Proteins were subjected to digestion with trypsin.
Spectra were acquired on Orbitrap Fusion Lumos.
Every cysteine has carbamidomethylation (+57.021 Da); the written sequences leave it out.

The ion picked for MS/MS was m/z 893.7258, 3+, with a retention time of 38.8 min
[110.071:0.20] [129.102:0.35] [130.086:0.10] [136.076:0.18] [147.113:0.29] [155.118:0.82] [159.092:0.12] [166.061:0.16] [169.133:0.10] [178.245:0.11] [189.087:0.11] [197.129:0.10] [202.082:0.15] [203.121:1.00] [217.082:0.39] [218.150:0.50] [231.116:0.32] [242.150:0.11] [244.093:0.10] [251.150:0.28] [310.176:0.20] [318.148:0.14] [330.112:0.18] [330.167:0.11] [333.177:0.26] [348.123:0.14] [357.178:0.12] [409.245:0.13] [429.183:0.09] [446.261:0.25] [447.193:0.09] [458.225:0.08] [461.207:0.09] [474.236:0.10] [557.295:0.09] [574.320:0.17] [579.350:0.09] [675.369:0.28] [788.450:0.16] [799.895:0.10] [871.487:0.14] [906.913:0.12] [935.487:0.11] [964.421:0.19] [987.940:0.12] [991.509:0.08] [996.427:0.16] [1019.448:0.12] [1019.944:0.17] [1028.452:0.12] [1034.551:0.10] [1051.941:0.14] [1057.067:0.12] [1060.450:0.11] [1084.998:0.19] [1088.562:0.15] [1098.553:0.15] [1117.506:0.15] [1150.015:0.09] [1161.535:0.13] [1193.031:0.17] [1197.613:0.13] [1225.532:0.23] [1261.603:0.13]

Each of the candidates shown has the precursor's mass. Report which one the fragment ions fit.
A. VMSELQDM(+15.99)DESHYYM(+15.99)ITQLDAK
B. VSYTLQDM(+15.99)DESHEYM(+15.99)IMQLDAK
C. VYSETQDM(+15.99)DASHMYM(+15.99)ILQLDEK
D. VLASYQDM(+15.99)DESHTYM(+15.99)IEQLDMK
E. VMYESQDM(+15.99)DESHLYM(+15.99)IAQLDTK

Pick A, VMSELQDM(+15.99)DESHYYM(+15.99)ITQLDAK. Matched ions (b and y): 15 for A, 5 for B, 1 for C, 1 for D and 6 for E.

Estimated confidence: secure
What each peak is: 203.121 a2, 218.150 y2, 217.082 int SE, 129.102 y1-H2O, 231.116 b2, 147.113 y1, 675.369 y6, 333.177 y3, 446.261 y4, 110.071 imm H, 964.421 y16-CH4SO²⁺, 136.076 imm Y, 330.112 int MSE-H2O, 574.320 y5, 788.450 y7, 996.427 y16²⁺, 1098.553 y9, 871.487 y8-CH4SO, 348.123 int MSE, 318.148 b3, 1051.941 y17-NH3²⁺, 1197.613 y10-CH4SO, 1261.603 y10, 1028.452 y17-CH4SO²⁺, 357.178 int LQD, 242.150 int LQ, 330.167 int SEL, 1060.450 y17²⁺, 189.087 int SE-CO, 935.487 y8, 130.086 y1-NH3, 1034.551 y9-CH4SO, 244.093 int QD, 557.295 y5-NH3, 447.193 b4, 461.207 int MSEL, 429.183 b4-H2O, 458.225 int SELQ